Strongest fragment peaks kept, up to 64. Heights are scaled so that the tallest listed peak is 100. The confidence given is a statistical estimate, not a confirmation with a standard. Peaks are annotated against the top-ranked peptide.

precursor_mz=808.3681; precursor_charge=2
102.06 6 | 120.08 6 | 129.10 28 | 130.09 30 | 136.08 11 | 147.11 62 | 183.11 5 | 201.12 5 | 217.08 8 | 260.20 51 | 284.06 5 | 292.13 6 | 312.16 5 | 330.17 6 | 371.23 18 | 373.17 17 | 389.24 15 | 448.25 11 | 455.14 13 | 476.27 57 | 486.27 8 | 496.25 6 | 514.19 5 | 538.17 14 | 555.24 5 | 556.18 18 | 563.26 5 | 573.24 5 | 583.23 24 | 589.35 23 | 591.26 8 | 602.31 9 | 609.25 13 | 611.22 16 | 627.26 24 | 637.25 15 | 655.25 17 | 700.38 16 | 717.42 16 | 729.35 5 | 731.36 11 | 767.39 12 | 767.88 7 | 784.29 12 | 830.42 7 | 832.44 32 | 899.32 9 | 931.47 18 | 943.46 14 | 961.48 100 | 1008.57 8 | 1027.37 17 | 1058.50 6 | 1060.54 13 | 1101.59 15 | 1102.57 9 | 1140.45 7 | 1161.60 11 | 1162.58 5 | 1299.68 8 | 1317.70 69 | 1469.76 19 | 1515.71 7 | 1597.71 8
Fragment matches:
m/z 102.06: Imm-E
m/z 129.10: y1-18
m/z 130.09: y1-17
m/z 147.11: y1
m/z 183.11: internal-TV-18
m/z 201.12: internal-TV
m/z 217.08: internal-SE
m/z 260.20: y2
m/z 312.16: internal-TVE-18
m/z 330.17: internal-TVE
m/z 371.23: y3-18
m/z 389.24: y3
m/z 455.14: b3
m/z 476.27: y4
m/z 486.27: internal-RTVE
m/z 514.19: b8(2+)
m/z 538.17: b4-18
m/z 556.18: b4
m/z 589.35: y5
m/z 591.26: b5-64
m/z 627.26: a5
m/z 637.25: b5-18
m/z 655.25: b5
m/z 700.38: y6-17
m/z 717.42: y6
m/z 784.29: b6
m/z 832.44: y7
m/z 899.32: b7
m/z 961.48: y8
m/z 1027.37: b8
m/z 1060.54: y9
m/z 1161.60: y10
m/z 1299.68: y11-18
m/z 1317.70: y11
Peptide candidates:
1) M(+15.99)C(+47.98)RTVEDQLSEIK (high, 90%)
Modifications: oxidation on M1 and trioxidation on C2
Formula: C63H110N18O27S2
Calculated monoisotopic mass: 1614.7229 Da
Mass error: -0.8 ppm
Matched intensity: 72%
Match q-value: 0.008
Stretches of unproven order: M1-C2

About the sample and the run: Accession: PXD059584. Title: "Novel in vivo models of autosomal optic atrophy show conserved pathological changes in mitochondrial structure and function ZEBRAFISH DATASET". organism=Danio rerio. Digested with trypsin. Mass spectrometer used: Q Exactive. Peaks come from MaxQuant's processed lists, in which most multiply charged fragments are given as 1+.